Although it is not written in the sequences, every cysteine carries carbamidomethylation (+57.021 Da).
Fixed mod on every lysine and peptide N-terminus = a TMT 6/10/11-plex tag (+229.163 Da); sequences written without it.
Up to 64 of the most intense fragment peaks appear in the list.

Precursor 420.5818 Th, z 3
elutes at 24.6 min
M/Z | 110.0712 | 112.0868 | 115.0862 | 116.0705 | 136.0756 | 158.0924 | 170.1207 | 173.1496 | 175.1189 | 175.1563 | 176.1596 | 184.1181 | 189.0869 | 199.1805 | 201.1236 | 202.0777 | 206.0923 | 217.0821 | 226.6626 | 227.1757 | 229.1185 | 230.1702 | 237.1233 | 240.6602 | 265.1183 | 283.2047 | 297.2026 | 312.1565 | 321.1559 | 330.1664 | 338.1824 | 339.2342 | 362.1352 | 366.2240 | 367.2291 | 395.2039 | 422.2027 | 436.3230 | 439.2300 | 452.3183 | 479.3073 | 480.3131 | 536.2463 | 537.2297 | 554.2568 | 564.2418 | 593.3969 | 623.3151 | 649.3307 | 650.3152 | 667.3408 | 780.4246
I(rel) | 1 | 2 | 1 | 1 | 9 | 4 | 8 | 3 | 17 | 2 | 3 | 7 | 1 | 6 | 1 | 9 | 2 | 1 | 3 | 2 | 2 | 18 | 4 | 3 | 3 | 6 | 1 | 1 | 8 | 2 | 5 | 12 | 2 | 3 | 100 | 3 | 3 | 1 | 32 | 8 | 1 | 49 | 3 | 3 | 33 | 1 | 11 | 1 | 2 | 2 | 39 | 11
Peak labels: y1 (175.1189), y2 (338.1824), y3 (439.2300), y4 (554.2568), y5 (667.3408), y6 (780.4246), b1 (367.2291), b1²⁺ (184.1181), b2 (480.3131), b2²⁺ (240.6602), b3 (593.3969), b3²⁺ (297.2026), y1-NH3 (158.0924), y2-NH3 (321.1559), y3-NH3 (422.2027), y4-H2O (536.2463), y4-NH3 (537.2297), y5-H2O (649.3307), y5-NH3 (650.3152), a1 (339.2342), a2 (452.3183), internal DT-CO (189.0869), internal IL-CO (199.1805), internal LD-CO (201.1236), internal DT (217.0821), internal IL (227.1757), internal LD (229.1185), internal TY-CO (237.1233), internal TY (265.1183), internal LDT-H2O (312.1565), internal LDT (330.1664), H immonium (110.0712), R-NH3 immonium (112.0868), Y immonium (136.0756), intact tag (230.1702)
Call: HILLDTYR, secure
Modifications: only the fixed ones
Molecular formula: C55[13C]4H95N14[15N]O15
Share of listed intensity explained: 89%
Backbone bonds with an ion: 7 of 7
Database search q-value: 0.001
Measured neutral mass: 1258.724 Da
Termini: one end was not made by the enzyme

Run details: This one is from Chryseobacterium sp. P567. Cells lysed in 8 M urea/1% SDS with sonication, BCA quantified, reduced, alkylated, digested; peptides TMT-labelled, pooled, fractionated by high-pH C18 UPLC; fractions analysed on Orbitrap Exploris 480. Recorded for this sample: strain: WX1; material: cells; time: 24 h; medium: doxycycline degradation medium. The protein sample was treated with trypsin for digestion. Acquisition details: instrument Orbitrap Exploris 480, fragmentation HCD.